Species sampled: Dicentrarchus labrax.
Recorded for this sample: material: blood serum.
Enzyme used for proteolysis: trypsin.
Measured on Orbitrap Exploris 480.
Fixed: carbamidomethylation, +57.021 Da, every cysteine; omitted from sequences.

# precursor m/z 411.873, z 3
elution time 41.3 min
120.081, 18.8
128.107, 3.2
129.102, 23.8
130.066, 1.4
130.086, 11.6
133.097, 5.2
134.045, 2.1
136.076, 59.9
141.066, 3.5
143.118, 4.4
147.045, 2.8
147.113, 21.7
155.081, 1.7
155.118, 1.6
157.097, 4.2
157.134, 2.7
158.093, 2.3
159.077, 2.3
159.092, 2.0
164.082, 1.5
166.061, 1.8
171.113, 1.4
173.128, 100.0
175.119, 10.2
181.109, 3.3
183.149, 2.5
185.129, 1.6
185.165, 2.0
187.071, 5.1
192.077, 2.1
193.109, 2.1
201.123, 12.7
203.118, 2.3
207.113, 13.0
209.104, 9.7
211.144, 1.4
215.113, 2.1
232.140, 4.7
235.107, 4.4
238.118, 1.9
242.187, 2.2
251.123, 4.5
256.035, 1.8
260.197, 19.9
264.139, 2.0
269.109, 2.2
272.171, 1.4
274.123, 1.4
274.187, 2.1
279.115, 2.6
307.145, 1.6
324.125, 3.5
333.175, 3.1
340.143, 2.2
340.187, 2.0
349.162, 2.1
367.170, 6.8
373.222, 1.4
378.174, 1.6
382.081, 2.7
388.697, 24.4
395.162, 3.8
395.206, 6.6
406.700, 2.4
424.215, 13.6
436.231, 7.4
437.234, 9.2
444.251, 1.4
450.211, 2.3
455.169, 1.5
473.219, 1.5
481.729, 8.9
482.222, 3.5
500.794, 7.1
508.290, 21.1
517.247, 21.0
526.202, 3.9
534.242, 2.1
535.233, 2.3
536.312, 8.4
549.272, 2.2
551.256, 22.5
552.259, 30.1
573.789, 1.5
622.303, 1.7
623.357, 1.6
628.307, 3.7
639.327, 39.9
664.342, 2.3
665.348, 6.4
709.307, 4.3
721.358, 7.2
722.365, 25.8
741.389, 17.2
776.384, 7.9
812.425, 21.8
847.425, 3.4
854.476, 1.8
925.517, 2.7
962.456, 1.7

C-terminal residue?
Arginine, symbol R.

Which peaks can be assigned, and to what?
* 175.119 = y1 +R
* 232.140 = y2 +G
* 395.206 = y3 +Y
* 508.290 = y4 +L
* 639.327 = y5 +M
* 776.384 = y6 +H
* 388.697 = y6++
* 847.425 = y7 +A
* 424.215 = y7++
* 962.456 = y8 +D
* 481.729 = y8++
* 517.247 = y9++ +A
* 573.789 = y10++ +L
* 201.123 = b2 +SL
* 158.093 = y1-NH3
* 215.113 = y2-NH3
* 378.174 = y3-NH3
* 622.303 = y5-NH3
* 473.219 = y8-NH3++
* 173.128 = a2
* 157.134 = int LA-CO
* 159.077 = int AD-CO
* 181.109 = int AH-CO
* 185.129 = int LA
* 187.071 = int AD
* 209.104 = int AH
* 269.109 = int HM
* 340.143 = int AHM
* 455.169 = int DAHM
* 136.076 = imm. Y

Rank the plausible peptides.
SLADAHMLYGR
Est. probability: 0.99

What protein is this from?
Apolipoprotein M (LOC127358085, A0A8P4G5L4), residues 34 to 44.

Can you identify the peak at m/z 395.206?
The signal at m/z 395.206 is annotated y3: the last 3 residues (YGR), charge 1+.

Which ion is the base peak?
The peak at m/z 173.128 is a2: the first 2 residues (SL), charge 1+, minus CO.

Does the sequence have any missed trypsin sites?
No missed cleavages.